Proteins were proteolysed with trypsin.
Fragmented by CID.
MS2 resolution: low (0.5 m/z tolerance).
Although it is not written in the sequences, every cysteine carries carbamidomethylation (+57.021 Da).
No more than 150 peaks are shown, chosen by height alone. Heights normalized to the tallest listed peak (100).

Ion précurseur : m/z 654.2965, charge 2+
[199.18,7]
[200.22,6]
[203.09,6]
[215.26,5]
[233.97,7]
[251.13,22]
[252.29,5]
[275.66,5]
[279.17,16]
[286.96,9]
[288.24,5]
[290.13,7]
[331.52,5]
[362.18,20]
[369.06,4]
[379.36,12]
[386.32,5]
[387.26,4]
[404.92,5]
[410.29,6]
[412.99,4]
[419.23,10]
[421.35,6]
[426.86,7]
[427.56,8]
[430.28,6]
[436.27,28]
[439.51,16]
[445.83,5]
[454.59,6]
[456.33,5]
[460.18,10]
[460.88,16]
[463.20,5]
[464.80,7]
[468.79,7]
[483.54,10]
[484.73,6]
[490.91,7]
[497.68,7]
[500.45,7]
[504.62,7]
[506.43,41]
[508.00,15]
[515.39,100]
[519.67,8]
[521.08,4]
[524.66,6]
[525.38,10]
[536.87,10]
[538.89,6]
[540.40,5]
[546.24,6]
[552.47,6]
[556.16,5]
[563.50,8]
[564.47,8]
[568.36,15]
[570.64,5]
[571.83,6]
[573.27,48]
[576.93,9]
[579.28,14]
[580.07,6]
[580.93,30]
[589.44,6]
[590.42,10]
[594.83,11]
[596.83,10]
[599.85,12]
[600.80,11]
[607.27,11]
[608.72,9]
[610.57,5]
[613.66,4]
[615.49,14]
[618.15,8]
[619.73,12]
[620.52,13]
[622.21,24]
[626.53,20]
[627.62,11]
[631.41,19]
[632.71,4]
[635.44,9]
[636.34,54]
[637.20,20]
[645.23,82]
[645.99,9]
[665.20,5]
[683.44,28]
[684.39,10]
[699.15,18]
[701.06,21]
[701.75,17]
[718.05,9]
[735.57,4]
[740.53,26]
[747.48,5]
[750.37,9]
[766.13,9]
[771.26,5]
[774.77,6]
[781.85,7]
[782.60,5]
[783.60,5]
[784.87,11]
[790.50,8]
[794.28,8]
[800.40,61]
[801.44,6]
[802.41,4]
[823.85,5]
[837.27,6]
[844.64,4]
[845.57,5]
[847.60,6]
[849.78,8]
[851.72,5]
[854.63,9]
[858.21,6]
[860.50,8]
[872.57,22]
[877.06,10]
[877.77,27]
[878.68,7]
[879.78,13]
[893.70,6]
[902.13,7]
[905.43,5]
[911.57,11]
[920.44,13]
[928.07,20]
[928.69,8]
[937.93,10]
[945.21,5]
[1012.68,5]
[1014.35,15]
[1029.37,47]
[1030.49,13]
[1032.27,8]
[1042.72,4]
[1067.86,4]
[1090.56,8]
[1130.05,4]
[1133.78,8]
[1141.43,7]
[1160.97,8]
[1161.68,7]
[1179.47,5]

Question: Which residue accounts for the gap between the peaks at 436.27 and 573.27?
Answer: Here the gap is 137.00, a match for histidine (H) with its residue mass of 137.06.

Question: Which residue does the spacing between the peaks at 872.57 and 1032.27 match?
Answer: The distance between the peaks is 159.70, which fits the residue mass of cysteine (C) with carbamidomethylation, 160.03.

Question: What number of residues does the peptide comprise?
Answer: The peptide is 10 residues long.

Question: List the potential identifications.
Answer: FMTQVQHCEK
Confidence in the match: secure, 99%

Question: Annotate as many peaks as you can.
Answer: a2 at 251.13, b2 at 279.17, b3-H2O at 362.18, y3-NH3 at 419.23, y3 at 436.27, y8-H2O²⁺ at 506.43, y8²⁺ at 515.39, y4 at 573.27, y9²⁺ at 580.93, b5 at 607.27, prec-H2O²⁺ at 645.23, y6 at 800.40, y6 M+1 at 801.44, b7 at 872.57, b8-H2O at 1014.35, y8 at 1029.37, y8 M+1 at 1030.49, b8 at 1032.27